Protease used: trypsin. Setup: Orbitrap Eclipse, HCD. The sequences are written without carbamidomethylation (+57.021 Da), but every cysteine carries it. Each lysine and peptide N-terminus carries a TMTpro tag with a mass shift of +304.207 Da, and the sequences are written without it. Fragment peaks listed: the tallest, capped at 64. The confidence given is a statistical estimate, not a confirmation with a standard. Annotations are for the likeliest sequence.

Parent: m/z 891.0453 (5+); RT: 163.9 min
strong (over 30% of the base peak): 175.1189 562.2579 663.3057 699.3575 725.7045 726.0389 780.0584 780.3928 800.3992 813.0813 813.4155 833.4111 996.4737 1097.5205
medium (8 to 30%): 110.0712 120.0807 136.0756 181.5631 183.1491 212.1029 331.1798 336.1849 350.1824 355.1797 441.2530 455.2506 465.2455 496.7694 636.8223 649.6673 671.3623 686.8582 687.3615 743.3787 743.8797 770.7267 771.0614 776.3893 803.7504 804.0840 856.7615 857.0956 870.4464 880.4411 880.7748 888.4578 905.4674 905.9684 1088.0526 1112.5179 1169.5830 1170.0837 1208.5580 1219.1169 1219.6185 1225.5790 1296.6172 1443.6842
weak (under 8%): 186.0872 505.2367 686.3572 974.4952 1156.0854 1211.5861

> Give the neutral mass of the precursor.
Computed: 4450.190 Da. Method: (m/z − 1.00728) × 5.

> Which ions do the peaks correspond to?
175.1189 (y1); 505.2367 (y4); 562.2579 (y5); 663.3057 (y6); 776.3893 (y7); 833.4111 (y8); 996.4737 (y9); 1097.5205 (y10); 1225.5790 (y11); 1296.6172 (y12); 1443.6842 (y13); 465.2455 (b1); 699.3575 (b3); 350.1824 (b3^2); 455.2506 (b5^2); 636.8223 (b8^2); 686.3572 (b9^2); 743.3787 (b10^2); 800.3992 (b11^2); 905.4674 (b13^2); 649.6673 (b14^3); 687.3615 (b15^3); 1088.0526 (b16^2); 725.7045 (b16^3); 1169.5830 (b17^2); 780.0584 (b17^3); 1219.1169 (b18^2); 813.0813 (b18^3); 856.7615 (b19^3); 880.4411 (b20^3); 1208.5580 (y11-17); 496.7694 (b6-18^2); 671.3623 (a3); 186.0872 (int AN); 212.1029 (int NP); 110.0712 (immonium H); 120.0807 (immonium F); 136.0756 (immonium Y); 686.8582 (b9^2+i); 726.0389 (b16^3+i); 743.8797 (b10^2+i); 780.3928 (b17^3+i); 813.4155 (b18^3+i); 857.0956 (b19^3+i); 880.7748 (b20^3+i); 905.9684 (b13^2+i); 1170.0837 (b17^2+i); 1219.6185 (b18^2+i)

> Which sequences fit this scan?
CPHPLTFDVNNPLHLDYVMAAANLFAQTYGLTGSQDR - 0.99

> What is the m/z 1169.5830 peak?
The peak at m/z 1169.5830 belongs to b17^2, i.e. the first 17 residues (CPHPLTFDVNNPLHLDY), charge 2+.

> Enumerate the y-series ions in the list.
y1, y4, y5, y6, y7, y8, y9, y10, y11, y12 and y13.